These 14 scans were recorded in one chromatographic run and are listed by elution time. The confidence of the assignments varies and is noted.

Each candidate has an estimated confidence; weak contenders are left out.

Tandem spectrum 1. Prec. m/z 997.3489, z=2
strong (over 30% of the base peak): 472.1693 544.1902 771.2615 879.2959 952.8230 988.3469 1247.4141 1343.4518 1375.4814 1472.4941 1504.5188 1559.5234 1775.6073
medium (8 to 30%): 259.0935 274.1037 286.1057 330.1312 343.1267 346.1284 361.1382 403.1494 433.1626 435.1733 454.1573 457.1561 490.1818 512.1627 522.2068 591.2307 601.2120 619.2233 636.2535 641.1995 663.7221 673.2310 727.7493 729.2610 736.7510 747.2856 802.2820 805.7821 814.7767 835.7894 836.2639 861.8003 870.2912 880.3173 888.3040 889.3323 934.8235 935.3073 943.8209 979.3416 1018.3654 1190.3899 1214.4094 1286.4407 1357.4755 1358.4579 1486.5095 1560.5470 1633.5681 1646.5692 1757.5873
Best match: SEGSEEQGGDSEEESSEEA plus a sodium ion in place of a proton (+21.982 Da), site not determined (fairly confident, 90%)
Fragment annotation: 435.1733 -> y_4, 522.2068 -> y_5, 1018.3654 -> y_9, 1190.3899 -> y_11, 1247.4141 -> y_12, 1375.4814 -> y_13, 1504.5188 -> y_14, 1633.5681 -> y_15, 274.1037 -> b_3, 361.1382 -> b_4, 490.1818 -> b_5, 619.2233 -> b_6, 747.2856 -> b_7, 1214.4094 -> b_12, 1343.4518 -> b_13, 1472.4941 -> b_14, 1559.5234 -> b_15, 1646.5692 -> b_16, 1775.6073 -> b_17, 330.1312 -> y_3-H2O, 1357.4755 -> y_13-H2O, 1358.4579 -> y_13-NH3, 1486.5095 -> y_14-H2O, 343.1267 -> b_4-H2O, 472.1693 -> b_5-H2O, 601.2120 -> b_6-H2O, 729.2610 -> b_7-H2O, 1757.5873 -> b_17-H2O, 591.2307 -> a_6, 988.3469 -> parent-H2O++, 259.0935 -> int. EE, 346.1284 -> int. SEE, 403.1494 -> int. EGSE

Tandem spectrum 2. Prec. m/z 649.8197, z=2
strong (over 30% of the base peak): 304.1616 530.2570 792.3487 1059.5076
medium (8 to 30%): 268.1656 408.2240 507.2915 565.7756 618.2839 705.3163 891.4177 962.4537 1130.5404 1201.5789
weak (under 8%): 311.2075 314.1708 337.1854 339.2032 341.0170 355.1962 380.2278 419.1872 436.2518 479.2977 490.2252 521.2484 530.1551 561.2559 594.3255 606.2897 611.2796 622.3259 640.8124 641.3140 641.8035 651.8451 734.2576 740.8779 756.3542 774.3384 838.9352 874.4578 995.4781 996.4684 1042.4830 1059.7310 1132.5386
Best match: PAAPAVSSGAADER (confident, 99%)
Fragment annotation: 304.1616 -> y_2, 419.1872 -> y_3, 490.2252 -> y_4, 618.2839 -> y_6, 705.3163 -> y_7, 792.3487 -> y_8, 891.4177 -> y_9, 962.4537 -> y_10, 1059.5076 -> y_11, 530.2570 -> y_11++, 1130.5404 -> y_12, 565.7756 -> y_12++, 1201.5789 -> y_13, 337.1854 -> b_4, 408.2240 -> b_5, 507.2915 -> b_6, 594.3255 -> b_7, 995.4781 -> b_12, 774.3384 -> y_8-H2O, 1042.4830 -> y_11-NH3, 521.2484 -> y_11-H2O++, 380.2278 -> a_5, 479.2977 -> a_6, 640.8124 -> parent-H2O++, 268.1656 -> int. PAV, 339.2032 -> int. APAV, 355.1962 -> int. PAVS, 641.3140 -> parent-H2O++ M+1

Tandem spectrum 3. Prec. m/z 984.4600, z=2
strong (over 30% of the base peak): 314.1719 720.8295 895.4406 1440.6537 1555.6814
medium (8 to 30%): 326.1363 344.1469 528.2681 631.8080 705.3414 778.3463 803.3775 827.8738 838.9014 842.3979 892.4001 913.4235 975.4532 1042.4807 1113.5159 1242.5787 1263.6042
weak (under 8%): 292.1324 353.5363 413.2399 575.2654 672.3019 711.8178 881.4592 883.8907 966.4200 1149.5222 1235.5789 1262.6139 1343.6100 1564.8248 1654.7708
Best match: AIEVDPTEAEAHRDAALC[Carbamidomethyl] (confident, 99%)
Fragment annotation: 292.1324 -> y_2, 705.3414 -> y_6, 842.3979 -> y_7, 913.4235 -> y_8, 1042.4807 -> y_9, 1113.5159 -> y_10, 1343.6100 -> y_12, 672.3019 -> y_12++, 1440.6537 -> y_13, 720.8295 -> y_13++, 1555.6814 -> y_14, 778.3463 -> y_14++, 1654.7708 -> y_15, 827.8738 -> y_15++, 892.4001 -> y_16++, 314.1719 -> b_3, 413.2399 -> b_4, 528.2681 -> b_5, 1263.6042 -> b_12, 803.3775 -> b_15++, 838.9014 -> b_16++, 895.4406 -> b_17++, 711.8178 -> y_13-H2O++, 883.8907 -> y_16-NH3++, 975.4532 -> parent-H2O++, 326.1363 -> int. EVD-H2O, 344.1469 -> int. EVD

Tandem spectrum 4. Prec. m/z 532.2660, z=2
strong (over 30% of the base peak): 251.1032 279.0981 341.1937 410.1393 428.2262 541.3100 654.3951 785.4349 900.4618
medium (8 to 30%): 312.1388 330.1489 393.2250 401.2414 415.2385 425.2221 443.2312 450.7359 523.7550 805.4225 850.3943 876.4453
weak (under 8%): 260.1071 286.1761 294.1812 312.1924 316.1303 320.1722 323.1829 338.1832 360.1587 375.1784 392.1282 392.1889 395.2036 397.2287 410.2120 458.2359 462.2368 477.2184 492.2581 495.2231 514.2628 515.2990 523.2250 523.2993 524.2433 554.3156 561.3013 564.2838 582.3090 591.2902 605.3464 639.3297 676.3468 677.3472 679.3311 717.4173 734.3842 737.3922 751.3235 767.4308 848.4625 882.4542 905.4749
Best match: YDMILSHGK (confident, 99%)
Fragment annotation: 341.1937 -> y_3, 428.2262 -> y_4, 541.3100 -> y_5, 654.3951 -> y_6, 785.4349 -> y_7, 393.2250 -> y_7++, 900.4618 -> y_8, 450.7359 -> y_8++, 279.0981 -> b_2, 410.1393 -> b_3, 523.2250 -> b_4, 323.1829 -> y_3-H2O, 410.2120 -> y_4-H2O, 523.2993 -> y_5-H2O, 767.4308 -> y_7-H2O, 882.4542 -> y_8-H2O, 392.1282 -> b_3-H2O, 251.1032 -> a_2, 523.7550 -> parent-NH3++, 320.1722 -> int. LSH-H2O, 338.1832 -> int. LSH, 360.1587 -> int. DMI, 395.2036 -> int. LSHG

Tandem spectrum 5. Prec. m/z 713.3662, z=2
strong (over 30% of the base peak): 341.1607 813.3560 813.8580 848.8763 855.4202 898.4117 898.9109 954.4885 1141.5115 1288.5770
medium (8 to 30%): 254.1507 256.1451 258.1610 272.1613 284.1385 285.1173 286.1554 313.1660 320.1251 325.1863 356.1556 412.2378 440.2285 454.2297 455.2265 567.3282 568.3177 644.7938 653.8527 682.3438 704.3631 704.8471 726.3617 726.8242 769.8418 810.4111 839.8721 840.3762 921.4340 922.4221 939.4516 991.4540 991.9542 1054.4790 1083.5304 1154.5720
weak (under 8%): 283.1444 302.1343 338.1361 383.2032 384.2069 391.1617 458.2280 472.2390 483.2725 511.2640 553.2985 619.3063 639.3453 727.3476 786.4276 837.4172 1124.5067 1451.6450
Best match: LGTAEVESALVAHE (confident, 99%)
Fragment annotation: 285.1173 -> y_2, 356.1556 -> y_3, 455.2265 -> y_4, 639.3453 -> y_6, 855.4202 -> y_8, 954.4885 -> y_9, 1083.5304 -> y_10, 1154.5720 -> y_11, 272.1613 -> b_3, 472.2390 -> b_5, 837.4172 -> y_8-H2O, 619.3063 -> y_12-H2O++, 254.1507 -> b_3-H2O, 325.1863 -> b_4-H2O, 454.2297 -> b_5-H2O, 553.2985 -> b_6-H2O, 682.3438 -> b_7-H2O, 704.3631 -> parent-H2O++, 704.8471 -> parent-NH3++, 302.1343 -> int. TAE

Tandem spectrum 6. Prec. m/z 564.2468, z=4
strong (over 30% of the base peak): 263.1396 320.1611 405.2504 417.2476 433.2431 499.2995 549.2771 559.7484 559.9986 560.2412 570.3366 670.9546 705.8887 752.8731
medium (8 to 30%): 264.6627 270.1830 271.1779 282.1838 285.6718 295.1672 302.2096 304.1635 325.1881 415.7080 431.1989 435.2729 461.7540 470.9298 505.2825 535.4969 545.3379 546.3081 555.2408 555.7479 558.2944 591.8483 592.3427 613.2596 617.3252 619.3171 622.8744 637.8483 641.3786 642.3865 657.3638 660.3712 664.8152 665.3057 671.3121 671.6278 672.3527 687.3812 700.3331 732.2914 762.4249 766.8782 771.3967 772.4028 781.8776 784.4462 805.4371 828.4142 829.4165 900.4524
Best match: DKSDDMYASIDLAMDKIER with a calcium ion in place of two protons (+37.947 Da); the site is not settled (fairly confident, 90%)
Fragment annotation: 304.1635 -> y_2, 417.2476 -> y_3, 545.3379 -> y_4, 660.3712 -> y_5, 664.8152 -> y_11++, 700.3331 -> y_12++, 781.8776 -> y_13++, 670.9546 -> y_17+++, 535.4969 -> y_18++++, 732.2914 -> b_13++, 613.2596 -> b_16+++, 264.6627 -> y_4-NH3++, 555.7479 -> y_9-H2O++, 559.7484 -> parent-H2O++++, 559.9986 -> parent-NH3++++

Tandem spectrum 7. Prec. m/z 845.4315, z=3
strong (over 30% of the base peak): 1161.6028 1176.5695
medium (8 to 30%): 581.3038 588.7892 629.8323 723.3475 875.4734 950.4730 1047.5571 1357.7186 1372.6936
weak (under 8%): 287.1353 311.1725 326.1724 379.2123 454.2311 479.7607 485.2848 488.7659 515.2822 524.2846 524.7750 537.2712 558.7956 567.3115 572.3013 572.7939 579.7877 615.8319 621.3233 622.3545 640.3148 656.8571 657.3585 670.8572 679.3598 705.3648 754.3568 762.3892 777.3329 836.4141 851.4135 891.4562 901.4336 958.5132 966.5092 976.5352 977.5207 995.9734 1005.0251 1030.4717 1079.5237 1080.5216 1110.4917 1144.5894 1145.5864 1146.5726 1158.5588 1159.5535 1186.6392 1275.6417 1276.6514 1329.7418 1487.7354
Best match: SRLQGYGITANPVPEVQWNFEK via the M+1 peak (confident, 99%)
Fragment annotation: 537.2712 -> y_4, 723.3475 -> y_5, 851.4135 -> y_6, 950.4730 -> y_7, 1079.5237 -> y_8, 1176.5695 -> y_9, 588.7892 -> y_9++, 1275.6417 -> y_10, 1372.6936 -> y_11, 1145.5864 -> y_20++, 485.2848 -> b_4, 705.3648 -> b_6, 762.3892 -> b_7, 875.4734 -> b_8, 976.5352 -> b_9, 488.7659 -> b_9++, 1047.5571 -> b_10, 524.2846 -> b_10++, 1161.6028 -> b_11, 581.3038 -> b_11++, 629.8323 -> b_12++, 1357.7186 -> b_13, 679.3598 -> b_13++, 1158.5588 -> y_9-H2O, 1159.5535 -> y_9-NH3, 579.7877 -> y_9-H2O++, 1080.5216 -> y_19-NH3++, 958.5132 -> b_9-H2O, 479.7607 -> b_9-H2O++, 515.2822 -> b_10-H2O++, 1144.5894 -> b_11-NH3, 572.3013 -> b_11-H2O++, 572.7939 -> b_11-NH3++, 621.3233 -> b_12-NH3++, 670.8572 -> b_13-NH3++, 287.1353 -> int. TAN, 311.1725 -> int. NPV, 326.1724 -> int. VPE, 454.2311 -> int. PEVQ, 640.3148 -> int. PEVQW, 754.3568 -> int. PEVQWN, 1276.6514 -> y_10 M+1

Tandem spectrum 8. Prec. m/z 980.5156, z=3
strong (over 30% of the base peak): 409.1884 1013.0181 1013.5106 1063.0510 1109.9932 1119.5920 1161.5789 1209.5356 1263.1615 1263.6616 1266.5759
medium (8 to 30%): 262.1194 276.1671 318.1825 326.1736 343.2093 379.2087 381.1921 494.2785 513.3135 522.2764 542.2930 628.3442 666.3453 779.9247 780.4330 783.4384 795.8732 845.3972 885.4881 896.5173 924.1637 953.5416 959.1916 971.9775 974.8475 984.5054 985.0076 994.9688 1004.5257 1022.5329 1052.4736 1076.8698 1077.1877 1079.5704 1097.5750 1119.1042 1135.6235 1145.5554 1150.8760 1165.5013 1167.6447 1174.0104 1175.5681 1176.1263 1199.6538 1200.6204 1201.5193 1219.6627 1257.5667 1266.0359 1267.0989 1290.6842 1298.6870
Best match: ETLASSILVGPEGLTGKEEEASIN[Deamidated]GLPAR (fairly confident, 90%)
Fragment annotation: 343.2093 -> y_3, 513.3135 -> y_5, 628.3442 -> y_6, 985.0076 -> y_19++, 1013.5106 -> y_20++, 1063.0510 -> y_21++, 1119.5920 -> y_22++, 1176.1263 -> y_23++, 1219.6627 -> y_24++, 1263.1615 -> y_25++, 1298.6870 -> y_26++, 326.1736 -> b_3-H2O, 896.5173 -> b_9-H2O, 953.5416 -> b_10-H2O, 974.8475 -> parent-NH3+++, 1263.6616 -> y_25++ M+1

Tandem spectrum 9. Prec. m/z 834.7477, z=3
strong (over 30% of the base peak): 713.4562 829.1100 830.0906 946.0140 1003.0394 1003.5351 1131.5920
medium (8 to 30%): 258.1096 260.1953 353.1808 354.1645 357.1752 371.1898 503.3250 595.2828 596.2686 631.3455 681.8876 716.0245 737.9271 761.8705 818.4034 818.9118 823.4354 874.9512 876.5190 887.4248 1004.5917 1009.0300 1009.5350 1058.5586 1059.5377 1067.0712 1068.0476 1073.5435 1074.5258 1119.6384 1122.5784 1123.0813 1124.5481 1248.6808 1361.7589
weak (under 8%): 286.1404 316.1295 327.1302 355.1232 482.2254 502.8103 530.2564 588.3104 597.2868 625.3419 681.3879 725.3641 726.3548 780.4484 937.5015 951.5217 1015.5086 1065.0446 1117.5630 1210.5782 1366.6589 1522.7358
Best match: AGLDPNN[Deamidated]ALLASTFYDLHTQSPR (tentative, 45%) or AGLDPN[Deamidated]NALLASTFYDLHTQSPR (doubtful, 35%)
Fragment annotation for the leading candidate: 588.3104 -> y_5, 725.3641 -> y_6, 726.3548 -> y_12++, 1522.7358 -> y_13, 761.8705 -> y_13++, 818.4034 -> y_14++, 874.9512 -> y_15++, 1073.5435 -> y_19++, 357.1752 -> b_4, 286.1404 -> y_5-NH3++, 818.9118 -> y_14++ M+1

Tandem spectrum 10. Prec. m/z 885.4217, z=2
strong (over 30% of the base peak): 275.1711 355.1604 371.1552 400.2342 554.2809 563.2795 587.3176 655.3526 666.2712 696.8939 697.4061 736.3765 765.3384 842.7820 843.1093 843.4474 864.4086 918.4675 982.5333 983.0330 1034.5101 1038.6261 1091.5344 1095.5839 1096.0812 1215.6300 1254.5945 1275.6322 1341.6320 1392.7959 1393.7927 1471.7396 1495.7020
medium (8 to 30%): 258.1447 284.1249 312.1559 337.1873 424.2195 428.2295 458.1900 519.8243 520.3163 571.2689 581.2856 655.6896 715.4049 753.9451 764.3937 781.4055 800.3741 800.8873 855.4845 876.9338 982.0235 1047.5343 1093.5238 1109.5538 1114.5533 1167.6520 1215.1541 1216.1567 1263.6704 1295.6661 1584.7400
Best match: IAGWSYGGLVVC[Carbamidomethyl]EMAR via the M+1 peak (fairly confident, 90%)
Fragment annotation: 666.2712 -> y_5, 765.3384 -> y_6, 864.4086 -> y_7, 1034.5101 -> y_9, 1091.5344 -> y_10, 1254.5945 -> y_11, 1341.6320 -> y_12, 1584.7400 -> y_14, 428.2295 -> b_4, 400.2342 -> a_4

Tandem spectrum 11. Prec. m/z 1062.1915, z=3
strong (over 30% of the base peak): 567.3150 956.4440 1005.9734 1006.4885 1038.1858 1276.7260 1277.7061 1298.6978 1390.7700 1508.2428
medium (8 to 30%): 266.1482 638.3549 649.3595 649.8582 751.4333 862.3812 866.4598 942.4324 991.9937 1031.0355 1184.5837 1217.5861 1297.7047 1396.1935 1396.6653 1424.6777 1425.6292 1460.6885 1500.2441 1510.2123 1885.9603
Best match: APPAGYDYDDNPFKLENPSILDIAPPEPK via the M+1 peak (fairly confident, 90%)
Fragment annotation: 567.3150 -> y_5, 638.3549 -> y_6, 751.4333 -> y_7, 866.4598 -> y_8, 1276.7260 -> y_12, 1390.7700 -> y_13, 1508.2428 -> y_27++, 1038.1858 -> y_28+++, 266.1482 -> b_3, 1510.2123 -> b_28-H2O++

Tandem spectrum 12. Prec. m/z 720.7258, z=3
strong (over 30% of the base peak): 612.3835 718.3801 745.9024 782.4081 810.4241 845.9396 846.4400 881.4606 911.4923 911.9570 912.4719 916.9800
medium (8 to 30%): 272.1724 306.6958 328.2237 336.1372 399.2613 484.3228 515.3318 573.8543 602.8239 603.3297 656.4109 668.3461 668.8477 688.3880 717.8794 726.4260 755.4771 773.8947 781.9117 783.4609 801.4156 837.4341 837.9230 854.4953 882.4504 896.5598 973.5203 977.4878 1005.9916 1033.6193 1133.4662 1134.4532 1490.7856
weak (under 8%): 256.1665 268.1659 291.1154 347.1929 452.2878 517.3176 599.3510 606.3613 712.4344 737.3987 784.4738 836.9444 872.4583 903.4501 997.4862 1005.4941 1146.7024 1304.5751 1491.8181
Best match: TLLAAAEN[Deamidated]GGDLHLALDLVPR (confident, 99%)
Fragment annotation: 272.1724 -> y_2, 484.3228 -> y_4, 599.3510 -> y_5, 712.4344 -> y_6, 896.5598 -> y_8, 1033.6193 -> y_9, 517.3176 -> y_9++, 1146.7024 -> y_10, 573.8543 -> y_10++, 688.3880 -> y_13++, 1490.7856 -> y_14, 745.9024 -> y_14++, 810.4241 -> y_15++, 845.9396 -> y_16++, 881.4606 -> y_17++, 916.9800 -> y_18++, 973.5203 -> y_19++, 328.2237 -> b_3, 399.2613 -> b_4, 801.4156 -> y_15-H2O++, 836.9444 -> y_16-H2O++, 837.4341 -> y_16-NH3++, 872.4583 -> y_17-H2O++, 452.2878 -> b_5-H2O, 256.1665 -> int. LAA, 846.4400 -> y_16++ M+1

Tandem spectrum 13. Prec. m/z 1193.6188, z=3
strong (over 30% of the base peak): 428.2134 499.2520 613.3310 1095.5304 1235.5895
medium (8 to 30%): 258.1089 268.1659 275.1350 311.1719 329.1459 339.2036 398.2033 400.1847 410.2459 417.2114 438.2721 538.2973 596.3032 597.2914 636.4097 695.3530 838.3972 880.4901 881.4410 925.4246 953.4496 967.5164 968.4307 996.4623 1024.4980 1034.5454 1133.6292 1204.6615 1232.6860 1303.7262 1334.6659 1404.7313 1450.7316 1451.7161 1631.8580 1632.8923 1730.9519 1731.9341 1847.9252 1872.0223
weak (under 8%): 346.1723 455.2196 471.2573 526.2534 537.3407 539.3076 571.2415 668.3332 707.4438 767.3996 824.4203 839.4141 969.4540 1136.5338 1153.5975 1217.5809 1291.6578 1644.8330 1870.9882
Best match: DAAAVAPVEEAAPVLQVVPAAASPEAGESPAVPVAAAQG via the M+1 peak (confident, 99%)
Fragment annotation: 275.1350 -> y_3, 346.1723 -> y_4, 417.2114 -> y_5, 613.3310 -> y_7, 880.4901 -> y_10, 967.5164 -> y_11, 1153.5975 -> y_13, 1450.7316 -> y_16, 1847.9252 -> y_21, 258.1089 -> b_3, 329.1459 -> b_4, 428.2134 -> b_5, 499.2520 -> b_6, 596.3032 -> b_7, 824.4203 -> b_9, 953.4496 -> b_10, 1024.4980 -> b_11, 1095.5304 -> b_12, 1291.6578 -> b_14, 1404.7313 -> b_15, 1631.8580 -> b_17, 1730.9519 -> b_18, 400.1847 -> y_5-NH3, 471.2573 -> a_6, 268.1659 -> int. VAP, 311.1719 -> int. PAAA, 339.2036 -> int. AVAP, 398.2033 -> int. PAAAS, 438.2721 -> int. PVLQ, 526.2534 -> int. PVEEA, 537.3407 -> int. PVLQV, 538.2973 -> int. PVAAAQ, 597.2914 -> int. PVEEAA, 636.4097 -> int. PVLQVV

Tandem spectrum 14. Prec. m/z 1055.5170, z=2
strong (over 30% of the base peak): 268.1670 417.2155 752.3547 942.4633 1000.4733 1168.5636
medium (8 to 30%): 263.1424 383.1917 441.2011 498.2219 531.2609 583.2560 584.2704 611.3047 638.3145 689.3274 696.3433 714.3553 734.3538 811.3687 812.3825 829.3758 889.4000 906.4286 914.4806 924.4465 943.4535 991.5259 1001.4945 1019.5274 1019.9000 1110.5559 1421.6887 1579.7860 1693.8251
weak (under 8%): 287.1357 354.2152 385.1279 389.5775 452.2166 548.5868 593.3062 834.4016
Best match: SMIGPDIDIPAPDVGTNPGIM (fairly confident, 90%)
Fragment annotation: 263.1424 -> y_2, 417.2155 -> y_4, 531.2609 -> y_5, 689.3274 -> y_7, 1000.4733 -> y_10, 1168.5636 -> y_12, 714.3553 -> b_7, 829.3758 -> b_8, 942.4633 -> b_9, 1110.5559 -> b_11, 1421.6887 -> b_14, 1579.7860 -> b_16, 1693.8251 -> b_17, 583.2560 -> b_6-H2O, 696.3433 -> b_7-H2O, 811.3687 -> b_8-H2O, 924.4465 -> b_9-H2O, 268.1670 -> int. IGP, 383.1917 -> int. IGPD, 441.2011 -> int. PDID, 584.2704 -> int. PDVGTN

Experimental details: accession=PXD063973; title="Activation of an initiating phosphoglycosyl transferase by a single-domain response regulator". The sample was prepared from Myxococcus xanthus DK 1622. Experimental condition: strain: DK1622 background; material: cells. Proteolysis: trypsin. Mass spectrometer: Orbitrap Exploris 480. Fragmentation method: HCD.